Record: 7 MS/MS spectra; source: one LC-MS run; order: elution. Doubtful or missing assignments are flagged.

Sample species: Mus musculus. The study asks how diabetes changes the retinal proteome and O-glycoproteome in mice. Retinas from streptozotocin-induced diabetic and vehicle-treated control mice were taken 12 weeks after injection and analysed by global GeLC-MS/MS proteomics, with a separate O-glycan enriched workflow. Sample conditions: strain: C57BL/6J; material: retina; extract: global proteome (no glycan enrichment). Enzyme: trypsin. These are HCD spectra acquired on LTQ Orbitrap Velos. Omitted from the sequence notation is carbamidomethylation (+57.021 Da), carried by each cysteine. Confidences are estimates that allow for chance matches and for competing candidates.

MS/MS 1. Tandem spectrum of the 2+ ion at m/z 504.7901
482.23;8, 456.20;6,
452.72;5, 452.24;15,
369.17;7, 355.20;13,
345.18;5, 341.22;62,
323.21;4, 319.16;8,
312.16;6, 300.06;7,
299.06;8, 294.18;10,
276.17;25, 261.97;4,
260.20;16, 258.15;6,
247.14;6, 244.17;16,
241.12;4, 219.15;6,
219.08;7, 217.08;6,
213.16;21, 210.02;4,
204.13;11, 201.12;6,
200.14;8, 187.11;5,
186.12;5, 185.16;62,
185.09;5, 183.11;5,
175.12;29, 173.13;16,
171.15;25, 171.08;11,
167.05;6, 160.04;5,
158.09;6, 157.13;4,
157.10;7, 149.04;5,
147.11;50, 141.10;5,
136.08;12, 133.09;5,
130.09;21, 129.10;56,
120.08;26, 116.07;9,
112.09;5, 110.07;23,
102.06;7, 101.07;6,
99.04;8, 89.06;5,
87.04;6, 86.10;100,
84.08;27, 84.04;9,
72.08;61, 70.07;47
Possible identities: {"LVSPE[+14.0157]QPPK": 0.85}
Source protein: Band 4.1-like protein 2 (Epb41l2, O70318) | Species: Mus musculus
Peak labels:
482.23;8 = ?, 456.20;6 = ?,
452.72;5 = ?, 452.24;15 = ?,
369.17;7 = int(PE[+14.0157]Q), 355.20;13 = y6++,
345.18;5 = ?, 341.22;62 = y3,
323.21;4 = y3-H2O, 319.16;8 = ?,
312.16;6 = ?, 300.06;7 = ?,
299.06;8 = ?, 294.18;10 = ?,
276.17;25 = ?, 261.97;4 = ?,
260.20;16 = ?, 258.15;6 = ?,
247.14;6 = ?, 244.17;16 = y2,
241.12;4 = int(PE[+14.0157]), 219.15;6 = ?,
219.08;7 = ?, 217.08;6 = ?,
213.16;21 = b2, 210.02;4 = ?,
204.13;11 = ?, 201.12;6 = ?,
200.14;8 = ?, 187.11;5 = int(VS),
186.12;5 = ?, 185.16;62 = a2,
185.09;5 = int(SP), 183.11;5 = ?,
175.12;29 = ?, 173.13;16 = ?,
171.15;25 = ?, 171.08;11 = ?,
167.05;6 = ?, 160.04;5 = ?,
158.09;6 = ?, 157.13;4 = ?,
157.10;7 = int(SP-CO), 149.04;5 = ?,
147.11;50 = y1, 141.10;5 = ?,
136.08;12 = ?, 133.09;5 = ?,
130.09;21 = y1-NH3, 129.10;56 = y1-H2O,
120.08;26 = ?, 116.07;9 = ?,
112.09;5 = ?, 110.07;23 = ?,
102.06;7 = ?, 101.07;6 = immonium Q,
99.04;8 = ?, 89.06;5 = ?,
87.04;6 = ?, 86.10;100 = immonium L/I,
84.08;27 = immonium K-NH3, 84.04;9 = immonium Q-NH3,
72.08;61 = immonium V, 70.07;47 = immonium P

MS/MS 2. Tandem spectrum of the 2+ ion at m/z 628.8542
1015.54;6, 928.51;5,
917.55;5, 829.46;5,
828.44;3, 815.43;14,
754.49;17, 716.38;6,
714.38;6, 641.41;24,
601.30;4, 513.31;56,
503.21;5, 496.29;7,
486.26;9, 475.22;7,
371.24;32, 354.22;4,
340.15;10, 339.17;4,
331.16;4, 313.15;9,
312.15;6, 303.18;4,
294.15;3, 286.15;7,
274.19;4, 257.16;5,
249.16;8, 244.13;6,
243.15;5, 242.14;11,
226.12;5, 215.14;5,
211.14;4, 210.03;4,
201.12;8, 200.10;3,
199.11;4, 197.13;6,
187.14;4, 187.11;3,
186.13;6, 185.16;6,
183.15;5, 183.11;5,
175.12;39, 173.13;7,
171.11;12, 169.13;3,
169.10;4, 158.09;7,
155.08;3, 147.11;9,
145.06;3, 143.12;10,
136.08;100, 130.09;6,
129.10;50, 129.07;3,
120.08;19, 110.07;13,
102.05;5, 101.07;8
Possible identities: {"[-18.0106]-EDLYLKPIQR": 0.75}
Peak labels:
1015.54;6 = ?, 928.51;5 = ?,
917.55;5 = y7, 829.46;5 = ?,
828.44;3 = ?, 815.43;14 = ?,
754.49;17 = y6, 716.38;6 = ?,
714.38;6 = ?, 641.41;24 = y5,
601.30;4 = ?, 513.31;56 = y4,
503.21;5 = b4, 496.29;7 = y4-NH3,
486.26;9 = ?, 475.22;7 = ?,
371.24;32 = ?, 354.22;4 = ?,
340.15;10 = b3, 339.17;4 = ?,
331.16;4 = ?, 313.15;9 = ?,
312.15;6 = a3, 303.18;4 = y2,
294.15;3 = ?, 286.15;7 = y2-NH3,
274.19;4 = ?, 257.16;5 = ?,
249.16;8 = ?, 244.13;6 = ?,
243.15;5 = ?, 242.14;11 = ?,
226.12;5 = ?, 215.14;5 = ?,
211.14;4 = int(PI), 210.03;4 = ?,
201.12;8 = ?, 200.10;3 = ?,
199.11;4 = ?, 197.13;6 = ?,
187.14;4 = ?, 187.11;3 = ?,
186.13;6 = ?, 185.16;6 = ?,
183.15;5 = int(PI-CO), 183.11;5 = ?,
175.12;39 = y1, 173.13;7 = ?,
171.11;12 = ?, 169.13;3 = ?,
169.10;4 = ?, 158.09;7 = y1-NH3,
155.08;3 = ?, 147.11;9 = ?,
145.06;3 = ?, 143.12;10 = ?,
136.08;100 = immonium Y, 130.09;6 = ?,
129.10;50 = ?, 129.07;3 = ?,
120.08;19 = ?, 110.07;13 = ?,
102.05;5 = immonium E, 101.07;8 = immonium Q

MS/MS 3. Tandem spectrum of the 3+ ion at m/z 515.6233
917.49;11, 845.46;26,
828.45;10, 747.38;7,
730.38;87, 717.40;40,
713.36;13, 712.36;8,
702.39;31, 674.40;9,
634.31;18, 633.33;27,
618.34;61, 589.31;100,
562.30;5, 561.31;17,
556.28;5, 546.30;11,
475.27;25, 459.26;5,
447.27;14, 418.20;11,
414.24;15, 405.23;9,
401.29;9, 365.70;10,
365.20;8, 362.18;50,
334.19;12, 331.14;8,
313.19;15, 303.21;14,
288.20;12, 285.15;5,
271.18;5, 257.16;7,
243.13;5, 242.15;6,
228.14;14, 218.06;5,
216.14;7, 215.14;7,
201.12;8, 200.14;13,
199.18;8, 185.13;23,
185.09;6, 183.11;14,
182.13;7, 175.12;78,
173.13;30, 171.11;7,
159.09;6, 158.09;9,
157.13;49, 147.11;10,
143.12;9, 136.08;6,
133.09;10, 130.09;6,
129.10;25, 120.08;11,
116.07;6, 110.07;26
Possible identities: {"[-18.0106]-ELHINLIPSKQDR": 0.65}
Peak labels:
917.49;11 = ?, 845.46;26 = ?,
828.45;10 = ?, 747.38;7 = ?,
730.38;87 = y6, 717.40;40 = ?,
713.36;13 = y6-NH3, 712.36;8 = ?,
702.39;31 = b6, 674.40;9 = a6,
634.31;18 = ?, 633.33;27 = y5,
618.34;61 = ?, 589.31;100 = b5,
562.30;5 = ?, 561.31;17 = a5,
556.28;5 = ?, 546.30;11 = y4,
475.27;25 = b4, 459.26;5 = ?,
447.27;14 = a4, 418.20;11 = y3,
414.24;15 = ?, 405.23;9 = ?,
401.29;9 = ?, 365.70;10 = y6++,
365.20;8 = ?, 362.18;50 = b3,
334.19;12 = a3, 331.14;8 = ?,
313.19;15 = int(PSK), 303.21;14 = ?,
288.20;12 = ?, 285.15;5 = ?,
271.18;5 = ?, 257.16;7 = int(KQ),
243.13;5 = ?, 242.15;6 = ?,
228.14;14 = int(IN), 218.06;5 = ?,
216.14;7 = int(SK), 215.14;7 = ?,
201.12;8 = ?, 200.14;13 = int(IN-CO),
199.18;8 = ?, 185.13;23 = ?,
185.09;6 = int(PS), 183.11;14 = ?,
182.13;7 = ?, 175.12;78 = y1,
173.13;30 = ?, 171.11;7 = ?,
159.09;6 = ?, 158.09;9 = y1-NH3,
157.13;49 = ?, 147.11;10 = ?,
143.12;9 = ?, 136.08;6 = ?,
133.09;10 = ?, 130.09;6 = ?,
129.10;25 = ?, 120.08;11 = ?,
116.07;6 = ?, 110.07;26 = immonium H

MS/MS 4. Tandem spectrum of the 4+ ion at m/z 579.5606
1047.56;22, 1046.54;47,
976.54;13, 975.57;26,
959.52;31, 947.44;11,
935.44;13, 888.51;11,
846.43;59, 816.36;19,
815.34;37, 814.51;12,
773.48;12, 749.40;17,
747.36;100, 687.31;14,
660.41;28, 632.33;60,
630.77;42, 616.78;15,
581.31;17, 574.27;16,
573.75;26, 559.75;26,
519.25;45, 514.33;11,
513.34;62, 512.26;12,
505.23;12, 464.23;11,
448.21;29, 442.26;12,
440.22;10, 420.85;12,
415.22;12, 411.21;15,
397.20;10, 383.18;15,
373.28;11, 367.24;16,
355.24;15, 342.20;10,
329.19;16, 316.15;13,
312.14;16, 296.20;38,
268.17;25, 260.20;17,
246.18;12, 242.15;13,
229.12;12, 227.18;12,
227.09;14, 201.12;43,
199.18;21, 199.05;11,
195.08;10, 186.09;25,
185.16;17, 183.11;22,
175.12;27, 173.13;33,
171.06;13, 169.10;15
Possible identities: {"M[+15.9949]PLATSTD[-18.0106]HGHNLQTVQLLIK": 0.10, "M[+15.9949]PLAT[-18.0106]STDHGHNLQTVQLLIK": 0.05, "M[+15.9949]PLATST[-18.0106]DHGHNLQTVQLLIK": 0.05}
The fragments leave the site open.
Peak labels for the leading candidate:
1047.56;22 = ?, 1046.54;47 = ?,
976.54;13 = ?, 975.57;26 = ?,
959.52;31 = ?, 947.44;11 = ?,
935.44;13 = ?, 888.51;11 = ?,
846.43;59 = ?, 816.36;19 = ?,
815.34;37 = ?, 814.51;12 = ?,
773.48;12 = ?, 749.40;17 = ?,
747.36;100 = ?, 687.31;14 = b13++,
660.41;28 = ?, 632.33;60 = ?,
630.77;42 = b12++, 616.78;15 = ?,
581.31;17 = ?, 574.27;16 = ?,
573.75;26 = b11++, 559.75;26 = ?,
519.25;45 = ?, 514.33;11 = ?,
513.34;62 = ?, 512.26;12 = b5-H2O,
505.23;12 = b10++, 464.23;11 = ?,
448.21;29 = ?, 442.26;12 = ?,
440.22;10 = ?, 420.85;12 = b12+++,
415.22;12 = ?, 411.21;15 = ?,
397.20;10 = ?, 383.18;15 = ?,
373.28;11 = y3, 367.24;16 = ?,
355.24;15 = ?, 342.20;10 = ?,
329.19;16 = ?, 316.15;13 = ?,
312.14;16 = ?, 296.20;38 = ?,
268.17;25 = ?, 260.20;17 = y2,
246.18;12 = ?, 242.15;13 = ?,
229.12;12 = ?, 227.18;12 = ?,
227.09;14 = b2-H2O, 201.12;43 = ?,
199.18;21 = ?, 199.05;11 = ?,
195.08;10 = ?, 186.09;25 = ?,
185.16;17 = ?, 183.11;22 = ?,
175.12;27 = ?, 173.13;33 = ?,
171.06;13 = ?, 169.10;15 = ?

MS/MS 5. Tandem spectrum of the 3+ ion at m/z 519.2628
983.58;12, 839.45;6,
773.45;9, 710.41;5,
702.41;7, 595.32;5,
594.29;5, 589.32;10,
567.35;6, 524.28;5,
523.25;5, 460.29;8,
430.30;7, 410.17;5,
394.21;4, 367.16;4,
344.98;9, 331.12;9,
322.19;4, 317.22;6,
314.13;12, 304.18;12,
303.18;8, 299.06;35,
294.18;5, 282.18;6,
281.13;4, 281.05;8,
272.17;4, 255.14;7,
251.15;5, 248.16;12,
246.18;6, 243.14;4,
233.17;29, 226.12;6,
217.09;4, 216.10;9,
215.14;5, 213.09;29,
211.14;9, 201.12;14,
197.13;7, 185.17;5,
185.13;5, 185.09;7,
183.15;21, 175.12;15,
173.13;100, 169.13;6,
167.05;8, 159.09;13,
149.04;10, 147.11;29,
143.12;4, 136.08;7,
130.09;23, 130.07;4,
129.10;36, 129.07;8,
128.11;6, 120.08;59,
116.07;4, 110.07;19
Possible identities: {"SLTNDWEE[+14.0157]HLAVK": 0.75, "SLTNDWE[+14.0157]EHLAVK": 0.10}
The fragments leave the site open.
Source protein: Heat shock protein HSP 90-alpha (Hsp90aa1, P07901) | Species: Mus musculus
Peak labels for the leading candidate:
983.58;12 = ?, 839.45;6 = y7,
773.45;9 = ?, 710.41;5 = y6,
702.41;7 = ?, 595.32;5 = ?,
594.29;5 = ?, 589.32;10 = ?,
567.35;6 = y5, 524.28;5 = ?,
523.25;5 = int(EE[+14.0157]HL), 460.29;8 = ?,
430.30;7 = y4, 410.17;5 = int(EE[+14.0157]H),
394.21;4 = int(E[+14.0157]HL), 367.16;4 = ?,
344.98;9 = ?, 331.12;9 = int(TND),
322.19;4 = int(HLA), 317.22;6 = y3,
314.13;12 = ?, 304.18;12 = ?,
303.18;8 = ?, 299.06;35 = ?,
294.18;5 = ?, 282.18;6 = ?,
281.13;4 = ?, 281.05;8 = ?,
272.17;4 = ?, 255.14;7 = ?,
251.15;5 = ?, 248.16;12 = ?,
246.18;6 = y2, 243.14;4 = ?,
233.17;29 = ?, 226.12;6 = ?,
217.09;4 = ?, 216.10;9 = ?,
215.14;5 = ?, 213.09;29 = ?,
211.14;9 = ?, 201.12;14 = b2,
197.13;7 = ?, 185.17;5 = ?,
185.13;5 = ?, 185.09;7 = ?,
183.15;21 = ?, 175.12;15 = ?,
173.13;100 = a2, 169.13;6 = ?,
167.05;8 = ?, 159.09;13 = immonium W,
149.04;10 = ?, 147.11;29 = y1,
143.12;4 = ?, 136.08;7 = ?,
130.09;23 = y1-NH3, 130.07;4 = ?,
129.10;36 = y1-H2O, 129.07;8 = ?,
128.11;6 = ?, 120.08;59 = ?,
116.07;4 = ?, 110.07;19 = immonium H

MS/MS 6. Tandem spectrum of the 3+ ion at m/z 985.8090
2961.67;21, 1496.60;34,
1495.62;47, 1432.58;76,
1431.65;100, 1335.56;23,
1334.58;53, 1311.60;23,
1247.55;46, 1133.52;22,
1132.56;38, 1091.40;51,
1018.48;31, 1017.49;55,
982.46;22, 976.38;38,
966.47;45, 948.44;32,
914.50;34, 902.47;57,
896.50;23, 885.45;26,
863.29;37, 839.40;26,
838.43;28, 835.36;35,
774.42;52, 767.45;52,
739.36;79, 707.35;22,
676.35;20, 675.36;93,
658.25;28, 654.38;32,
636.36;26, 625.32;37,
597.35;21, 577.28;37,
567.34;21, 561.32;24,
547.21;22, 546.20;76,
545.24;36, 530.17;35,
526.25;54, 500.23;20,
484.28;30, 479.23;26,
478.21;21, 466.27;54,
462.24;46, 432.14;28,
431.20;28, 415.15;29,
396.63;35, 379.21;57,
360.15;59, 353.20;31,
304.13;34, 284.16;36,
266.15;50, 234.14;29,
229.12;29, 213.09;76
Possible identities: {"SPVSLLGLFPDFANPSDDDQVNVM[+15.9949]GFR picked at isotope +2": 0.90}
Source protein: Protein PTHB1 (Bbs9, Q811G0) | Species: Mus musculus
Peak labels:
2961.67;21 = ?, 1496.60;34 = ?,
1495.62;47 = y13, 1432.58;76 = ?,
1431.65;100 = y13-CH4SO, 1335.56;23 = ?,
1334.58;53 = ?, 1311.60;23 = ?,
1247.55;46 = ?, 1133.52;22 = ?,
1132.56;38 = ?, 1091.40;51 = ?,
1018.48;31 = ?, 1017.49;55 = ?,
982.46;22 = ?, 976.38;38 = ?,
966.47;45 = y8, 948.44;32 = ?,
914.50;34 = ?, 902.47;57 = ?,
896.50;23 = ?, 885.45;26 = ?,
863.29;37 = ?, 839.40;26 = ?,
838.43;28 = y7, 835.36;35 = ?,
774.42;52 = ?, 767.45;52 = ?,
739.36;79 = y6, 707.35;22 = ?,
676.35;20 = ?, 675.36;93 = y6-CH4SO,
658.25;28 = ?, 654.38;32 = b7,
636.36;26 = b7-H2O, 625.32;37 = y5,
597.35;21 = b6, 577.28;37 = ?,
567.34;21 = ?, 561.32;24 = ?,
547.21;22 = ?, 546.20;76 = ?,
545.24;36 = int(PDFAN), 530.17;35 = int(PSDDD),
526.25;54 = y4, 500.23;20 = ?,
484.28;30 = b5, 479.23;26 = ?,
478.21;21 = ?, 466.27;54 = b5-H2O,
462.24;46 = ?, 432.14;28 = ?,
431.20;28 = ?, 415.15;29 = int(PSDD),
396.63;35 = ?, 379.21;57 = y3,
360.15;59 = int(FPD), 353.20;31 = ?,
304.13;34 = ?, 284.16;36 = b3,
266.15;50 = b3-H2O, 234.14;29 = ?,
229.12;29 = ?, 213.09;76 = ?

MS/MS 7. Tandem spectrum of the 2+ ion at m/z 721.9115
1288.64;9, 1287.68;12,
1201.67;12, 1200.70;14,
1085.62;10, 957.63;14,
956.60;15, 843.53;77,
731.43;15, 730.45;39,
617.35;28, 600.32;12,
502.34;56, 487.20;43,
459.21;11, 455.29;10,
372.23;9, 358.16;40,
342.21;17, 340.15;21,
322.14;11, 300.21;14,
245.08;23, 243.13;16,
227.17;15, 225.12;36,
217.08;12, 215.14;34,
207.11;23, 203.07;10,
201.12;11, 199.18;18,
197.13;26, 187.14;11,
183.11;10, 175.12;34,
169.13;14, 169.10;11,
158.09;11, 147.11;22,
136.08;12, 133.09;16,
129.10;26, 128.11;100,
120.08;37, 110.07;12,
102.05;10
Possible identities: {"[+42.0106]-LSDEILIDILTR": 0.90}
Source protein: Hexokinase-1 (Hk1, P17710) | Species: Mus musculus
Peak labels:
1288.64;9 = ?, 1287.68;12 = ?,
1201.67;12 = ?, 1200.70;14 = y10,
1085.62;10 = ?, 957.63;14 = ?,
956.60;15 = y8, 843.53;77 = y7,
731.43;15 = ?, 730.45;39 = y6,
617.35;28 = y5, 600.32;12 = ?,
502.34;56 = y4, 487.20;43 = b4,
459.21;11 = a4, 455.29;10 = int(ILID),
372.23;9 = y3-NH3, 358.16;40 = b3,
342.21;17 = ?, 340.15;21 = b3-H2O,
322.14;11 = ?, 300.21;14 = ?,
245.08;23 = int(DE), 243.13;16 = b2,
227.17;15 = int(IL), 225.12;36 = b2-H2O,
217.08;12 = int(DE-CO), 215.14;34 = a2,
207.11;23 = ?, 203.07;10 = int(SD),
201.12;11 = ?, 199.18;18 = int(IL-CO),
197.13;26 = ?, 187.14;11 = ?,
183.11;10 = ?, 175.12;34 = y1,
169.13;14 = ?, 169.10;11 = ?,
158.09;11 = y1-NH3, 147.11;22 = ?,
136.08;12 = ?, 133.09;16 = ?,
129.10;26 = ?, 128.11;100 = a1,
120.08;37 = ?, 110.07;12 = ?,
102.05;10 = immonium E